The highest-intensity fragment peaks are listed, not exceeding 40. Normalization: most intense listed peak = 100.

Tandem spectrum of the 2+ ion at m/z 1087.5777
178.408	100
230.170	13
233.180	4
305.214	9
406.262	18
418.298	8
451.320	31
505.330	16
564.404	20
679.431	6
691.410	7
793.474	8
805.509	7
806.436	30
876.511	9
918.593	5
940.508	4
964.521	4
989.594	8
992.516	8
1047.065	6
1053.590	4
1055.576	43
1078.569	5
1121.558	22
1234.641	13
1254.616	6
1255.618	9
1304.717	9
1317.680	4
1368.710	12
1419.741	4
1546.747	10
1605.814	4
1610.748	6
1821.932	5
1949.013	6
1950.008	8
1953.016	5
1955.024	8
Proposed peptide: (+304.21)-TVWDWELM(+15.99)NDIK(+304.21)
Estimated probability: 99%
Not ruled out: nothing close
Formula: C87[13C]14H154N18[15N]4O28S
Calculated monoisotopic mass: 2173.1375 Da
Precursor error: +1.6 ppm
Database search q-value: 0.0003
Species: Homo sapiens
Measured neutral mass: 2173.141 Da
Order taken from the database: none
Annotation:
451.320 → y1+
564.404 → y2+
679.431 → y3+
793.474 → y4+
940.508 → y5+
1053.590 → y6+
1368.710 → y8+
406.262 → b1+
505.330 → b2+
691.410 → b3+
806.436 → b4+
992.516 → b5+
1121.558 → b6+
1234.641 → b7+
1610.748 → b10+
876.511 → y5-CH4SO+
989.594 → y6-CH4SO+
1304.717 → y8-CH4SO+
1419.741 → y9-CH4SO+
1605.814 → y10-CH4SO+
1317.680 → b8-CH4SO+
1546.747 → b10-CH4SO+
964.521 → a5+
1055.576 → precursor-CH4SO++
1078.569 → precursor-H2O++
305.214 → tag ion

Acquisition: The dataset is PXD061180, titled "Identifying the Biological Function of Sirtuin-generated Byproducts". Material from Homo sapiens was analysed. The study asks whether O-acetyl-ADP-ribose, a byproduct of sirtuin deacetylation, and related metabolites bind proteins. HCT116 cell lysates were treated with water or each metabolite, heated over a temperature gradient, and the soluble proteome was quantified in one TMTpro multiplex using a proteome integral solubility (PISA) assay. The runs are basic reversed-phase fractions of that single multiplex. Experimental condition: strain: HCT116; material: cell lysate; extract: soluble fraction after 48-58 °C heat gradient; multiplexed treatments: water control, O-acetyl-ADP-ribose, ADP-ribose, nicotinamide, NAD, AMP (1 mM each). The digest was prepared with trypsin. Acquisition: HCD on Orbitrap Fusion Lumos.